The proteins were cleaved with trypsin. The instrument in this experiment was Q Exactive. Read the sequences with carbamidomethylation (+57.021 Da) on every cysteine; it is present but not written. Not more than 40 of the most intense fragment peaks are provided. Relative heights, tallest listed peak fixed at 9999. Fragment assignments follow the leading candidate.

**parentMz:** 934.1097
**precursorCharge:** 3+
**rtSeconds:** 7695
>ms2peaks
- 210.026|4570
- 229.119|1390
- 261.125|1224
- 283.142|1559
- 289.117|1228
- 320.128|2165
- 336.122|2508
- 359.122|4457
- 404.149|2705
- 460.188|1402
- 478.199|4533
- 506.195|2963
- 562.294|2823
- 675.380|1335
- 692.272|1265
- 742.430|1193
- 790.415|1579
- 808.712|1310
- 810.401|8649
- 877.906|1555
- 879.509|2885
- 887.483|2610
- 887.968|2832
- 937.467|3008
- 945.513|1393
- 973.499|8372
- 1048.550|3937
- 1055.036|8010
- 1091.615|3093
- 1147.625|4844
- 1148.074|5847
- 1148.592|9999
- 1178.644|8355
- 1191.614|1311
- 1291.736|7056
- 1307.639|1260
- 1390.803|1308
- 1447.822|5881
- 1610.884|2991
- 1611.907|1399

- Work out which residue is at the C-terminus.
  Lysine, i.e. K.

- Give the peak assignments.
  {"int. EV": 229.12, "int. DGF": 320.13, "int. YGD": 336.12, "b4": 359.12, "a5": 478.20, "b5": 506.20, "b6": 692.27, "y15^2": 887.48, "y17^2": 973.50, "y18^2": 1055.04, "y9": 1091.62, "y19^2": 1148.07, "y10": 1178.64, "y11": 1291.74, "y22^2": 1307.64, "y12": 1390.80, "y13": 1447.82, "y14": 1610.88}

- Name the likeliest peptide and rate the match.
  DADGFWYGDYYGVLSFEVNKDLVK (0.99)

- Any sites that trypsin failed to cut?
  Count: 1. Location: after K20.

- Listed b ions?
  b4, b5 and b6.

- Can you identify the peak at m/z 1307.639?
  The signal at m/z 1307.639 is annotated y22^2: the last 22 residues (DGFWYGDYYGVLSFEVNKDLVK), charge 2+.

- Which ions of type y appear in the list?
  y9, y10, y11, y12, y13, y14, y15, y17, y18, y19 and y22.